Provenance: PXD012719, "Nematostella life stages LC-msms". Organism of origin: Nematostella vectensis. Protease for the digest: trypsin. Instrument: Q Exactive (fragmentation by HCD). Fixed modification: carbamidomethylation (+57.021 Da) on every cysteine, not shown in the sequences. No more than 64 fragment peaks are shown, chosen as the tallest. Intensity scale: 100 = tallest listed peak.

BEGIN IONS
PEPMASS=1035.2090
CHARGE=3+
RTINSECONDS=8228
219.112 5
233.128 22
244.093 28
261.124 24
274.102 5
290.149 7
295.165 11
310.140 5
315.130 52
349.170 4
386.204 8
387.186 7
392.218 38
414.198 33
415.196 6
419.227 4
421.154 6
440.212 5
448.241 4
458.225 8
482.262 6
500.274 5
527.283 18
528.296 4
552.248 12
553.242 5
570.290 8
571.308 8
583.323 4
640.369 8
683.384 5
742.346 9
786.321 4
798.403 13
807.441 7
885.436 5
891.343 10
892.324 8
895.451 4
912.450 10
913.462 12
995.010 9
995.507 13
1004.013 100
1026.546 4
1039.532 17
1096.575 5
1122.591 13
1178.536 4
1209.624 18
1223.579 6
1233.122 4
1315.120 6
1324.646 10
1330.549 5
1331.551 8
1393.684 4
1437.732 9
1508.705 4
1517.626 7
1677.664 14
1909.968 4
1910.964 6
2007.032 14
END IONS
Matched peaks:
244.09 → b2
274.10 → SDA internal
310.14 → PPD internal
315.13 → b3
386.20 → a4
387.19 → LSDA internal
414.20 → b4
527.28 → b5
570.29 → PPDFI internal
640.37 → b6
742.35 → y7
895.45 → b9-H2O
912.45 → y9
913.46 → b9
995.01 → y19-H2O^2+
995.51 → y19-NH3^2+
1004.01 → y19^2+
1026.55 → b10
1039.53 → y20^2+
1122.59 → y11
1209.62 → y12
1324.65 → y13
1437.73 → y14
1909.97 → y18
1910.96 → y18 M+1
2007.03 → y19
Sequences that fit:
1. DQAVILSDAIAPPDFILDSPIGLSNGEAHK [0.90]
Molecular formula: C138H219N35O46
Calculated mass: 3102.5873 Da
Mass error: +5.7 ppm
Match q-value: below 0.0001
Protein: Acyl-coenzyme A oxidase (NEMVEDRAFT_v1g237514, A7STV6)
Residues: 635-664
Species: Nematostella vectensis
Neutral mass: 3102.605 Da
Stretches of unproven order: D1-Q2, S7-A9, P13-I16, P20-I21, G22-L23, S24-K30
Probably mixed in: KDWCDWPENVWCPYL, 2+, precursor 1034.44. Ions: y2 295.17, y3 392.22, y4 552.25, b6 891.34, b10 1330.55